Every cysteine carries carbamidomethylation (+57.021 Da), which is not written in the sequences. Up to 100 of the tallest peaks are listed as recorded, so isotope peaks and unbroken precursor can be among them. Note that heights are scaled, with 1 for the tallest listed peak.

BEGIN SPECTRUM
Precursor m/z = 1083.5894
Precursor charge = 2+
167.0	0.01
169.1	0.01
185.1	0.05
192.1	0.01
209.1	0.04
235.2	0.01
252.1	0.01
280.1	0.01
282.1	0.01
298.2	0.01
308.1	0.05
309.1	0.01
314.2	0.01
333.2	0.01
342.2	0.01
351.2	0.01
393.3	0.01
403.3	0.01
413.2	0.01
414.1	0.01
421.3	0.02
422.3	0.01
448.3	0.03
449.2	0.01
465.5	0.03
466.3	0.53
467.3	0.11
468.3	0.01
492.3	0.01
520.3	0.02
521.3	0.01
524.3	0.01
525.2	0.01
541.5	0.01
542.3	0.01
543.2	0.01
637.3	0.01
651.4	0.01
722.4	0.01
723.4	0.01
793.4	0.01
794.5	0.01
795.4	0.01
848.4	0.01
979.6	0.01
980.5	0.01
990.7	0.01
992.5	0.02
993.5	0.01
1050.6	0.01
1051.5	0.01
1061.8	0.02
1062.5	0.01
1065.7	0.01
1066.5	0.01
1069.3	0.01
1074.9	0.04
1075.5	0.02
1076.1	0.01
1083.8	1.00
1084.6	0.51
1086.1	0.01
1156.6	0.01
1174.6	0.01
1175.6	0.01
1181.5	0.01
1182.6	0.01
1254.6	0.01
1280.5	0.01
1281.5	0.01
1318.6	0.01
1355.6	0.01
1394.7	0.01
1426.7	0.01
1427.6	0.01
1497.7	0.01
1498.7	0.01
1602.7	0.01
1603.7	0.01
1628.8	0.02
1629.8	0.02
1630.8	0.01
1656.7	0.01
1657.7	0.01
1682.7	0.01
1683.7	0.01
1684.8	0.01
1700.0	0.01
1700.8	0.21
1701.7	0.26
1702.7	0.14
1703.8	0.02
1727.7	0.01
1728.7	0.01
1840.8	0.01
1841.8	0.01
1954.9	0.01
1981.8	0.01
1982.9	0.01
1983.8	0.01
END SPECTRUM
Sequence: AHVIVMAATNR(+10.01)PNSIDPALR(+10.01) (99%)
PTMs: a heavy SILAC label on R11 and a heavy SILAC label on R20 | Elemental formula: C80[13C]12H156N22[15N]8O27S | Theoretical neutral mass: 2165.1642 Da | Explained intensity: 41% | Bond coverage: 7 of 19 | Source protein: Transitional endoplasmic reticulum ATPase (VCP, P55072) | Observed mass: 2165.164 Da | Residues whose order the peaks leave open: A1-H2, M6-R11, P12-D16, P17-L19
Interpreted peaks:
* 185.1 = y1
* 209.1 = b2
* 308.1 = b3
* 351.2 = y3-H2O
* 421.3 = b4
* 422.3 = b4+i
* 448.3 = y4-H2O
* 449.2 = y4-H2O+i
* 466.3 = y4
* 467.3 = y4+i
* 520.3 = b5
* 521.3 = b5+i
* 992.5 = y9
* 993.5 = y9+i
* 1074.9 = p-H2O²⁺
* 1075.5 = p-NH3²⁺
* 1628.8 = y15-H2O
* 1629.8 = y15-NH3
* 1630.8 = y15-NH3+i
* 1683.7 = b16-NH3
* 1684.8 = b16-NH3+i
* 1700.8 = b16
* 1701.7 = b16+i

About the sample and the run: Taxonomy: Homo sapiens. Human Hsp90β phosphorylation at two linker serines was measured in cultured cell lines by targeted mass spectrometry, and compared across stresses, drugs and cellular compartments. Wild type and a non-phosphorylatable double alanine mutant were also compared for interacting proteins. The instrument in this experiment was Orbitrap Fusion. The fragment scans are low resolution (about ±0.5 m/z).